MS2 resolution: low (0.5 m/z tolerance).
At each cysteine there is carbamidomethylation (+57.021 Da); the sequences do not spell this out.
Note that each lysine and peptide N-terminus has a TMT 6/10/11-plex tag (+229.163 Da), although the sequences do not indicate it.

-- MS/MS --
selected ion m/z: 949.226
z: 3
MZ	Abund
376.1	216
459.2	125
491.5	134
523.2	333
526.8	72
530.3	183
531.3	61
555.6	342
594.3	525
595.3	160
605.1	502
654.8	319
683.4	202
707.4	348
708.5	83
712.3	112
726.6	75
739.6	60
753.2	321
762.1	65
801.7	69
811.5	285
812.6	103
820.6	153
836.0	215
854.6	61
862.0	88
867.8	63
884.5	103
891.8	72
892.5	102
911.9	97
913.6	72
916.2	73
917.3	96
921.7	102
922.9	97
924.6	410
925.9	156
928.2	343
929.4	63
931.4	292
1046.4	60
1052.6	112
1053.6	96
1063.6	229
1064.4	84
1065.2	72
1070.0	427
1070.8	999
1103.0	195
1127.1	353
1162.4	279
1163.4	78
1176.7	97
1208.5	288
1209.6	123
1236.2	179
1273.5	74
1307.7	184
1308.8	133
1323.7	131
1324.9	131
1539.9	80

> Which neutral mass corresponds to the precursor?
It comes to 2844.656 Da, via (m/z − 1.00728) × 3.

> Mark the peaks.
y1 +K 376.1
y2 +M[Oxidation] 523.2
y3 +A 594.3
y4 +L 707.4
y5 +L 820.6
y7 +DQ 1063.6
y8 +L 1176.7
y9 +F 1323.7
y20^2 1103.0
b5 712.3
b6 +V 811.5
b7 +I 924.6
b8^2 +G 491.5
b9 +A 1052.6
b9^2 526.8
b12 +GVV 1307.7
b12^2 654.8
b13^2 +G 683.4
b14^2 +S 726.6
b15^2 +A 762.1
b16^2 +F 836.0
b17^2 +L 892.5
b20^2 +DQL 1070.0
b21^2 +L 1127.1
b22^2 +A 1162.4
b23^2 +M[Oxidation] 1236.2
b15-H2O^2 753.2
y3 13C 595.3
y4 13C 708.5
b6 13C 812.6
y7 13C 1064.4
b12 13C 1308.8
y9 13C 1324.9

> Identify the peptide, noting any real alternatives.
VVNVAVIGAGVVGSAFLDQLLAM[Oxidation]K (99%)

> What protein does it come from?
Homoserine dehydrogenase (HOM6, P31116), residues 5 to 28.

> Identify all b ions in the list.
b5, b6, b7, b8, b9, b12, b13, b14, b15, b16, b17, b20, b21, b22 and b23.

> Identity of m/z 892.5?
Ion: b17^2. m/z: 892.5. Corresponds to the first 17 residues (VVNVAVIGAGVVGSAFL), charge 2+.

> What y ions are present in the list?
y1, y2, y3, y4, y5, y7, y8, y9 and y20.